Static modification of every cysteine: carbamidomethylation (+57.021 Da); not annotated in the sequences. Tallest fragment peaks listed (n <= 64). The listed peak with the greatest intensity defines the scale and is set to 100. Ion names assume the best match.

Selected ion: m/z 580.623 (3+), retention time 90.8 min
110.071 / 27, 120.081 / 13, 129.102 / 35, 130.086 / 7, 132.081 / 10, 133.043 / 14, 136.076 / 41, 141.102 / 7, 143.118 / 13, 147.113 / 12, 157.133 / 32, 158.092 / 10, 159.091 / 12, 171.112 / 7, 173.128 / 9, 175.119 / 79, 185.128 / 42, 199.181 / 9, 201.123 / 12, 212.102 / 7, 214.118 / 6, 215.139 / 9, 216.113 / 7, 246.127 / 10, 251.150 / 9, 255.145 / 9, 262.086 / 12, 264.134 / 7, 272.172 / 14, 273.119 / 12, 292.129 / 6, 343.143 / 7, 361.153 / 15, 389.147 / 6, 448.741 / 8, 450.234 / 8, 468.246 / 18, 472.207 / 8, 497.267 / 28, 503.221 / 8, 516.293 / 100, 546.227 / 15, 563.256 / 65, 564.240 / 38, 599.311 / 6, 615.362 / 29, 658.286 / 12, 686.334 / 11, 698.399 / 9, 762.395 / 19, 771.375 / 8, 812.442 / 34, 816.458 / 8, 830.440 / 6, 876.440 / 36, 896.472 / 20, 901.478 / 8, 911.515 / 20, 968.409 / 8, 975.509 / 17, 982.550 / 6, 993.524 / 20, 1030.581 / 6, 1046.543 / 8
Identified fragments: 175.12 (y_1 +R); 686.33 (y_5); 896.47 (y_7 +PL); 448.74 (y_7 2+); 993.52 (y_8 +P); 497.27 (y_8 2+); 201.12 (b_2 +LS); 361.15 (b_3 +C); 158.09 (y_1-NH3); 975.51 (y_8-H2O); 343.14 (b_3-H2O); 173.13 (a_2); 389.15 (int CLD); 110.07 (immonium H); 133.04 (immonium C(cam)); 159.09 (immonium W)
Candidates, best first:
- LSCLDGTPPLSWHTR - confident
PTMs: only the fixed ones; Elemental formula: C76H118N22O23S; Theoretical neutral mass: 1738.8461 Da; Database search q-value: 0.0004; Source protein: Interleukin-1 receptor-associated kinase 4 (Irak4, Q8R4K2); Protein positions: 274-288

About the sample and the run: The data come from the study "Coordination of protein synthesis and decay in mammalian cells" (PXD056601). Organism(s): Mus musculus. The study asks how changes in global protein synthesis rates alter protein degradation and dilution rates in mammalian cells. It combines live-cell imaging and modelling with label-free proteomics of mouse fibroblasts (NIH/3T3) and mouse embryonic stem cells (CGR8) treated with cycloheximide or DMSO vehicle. Protein cleavage by trypsin. Spectra from Orbitrap Exploris 480, fragmentation method HCD.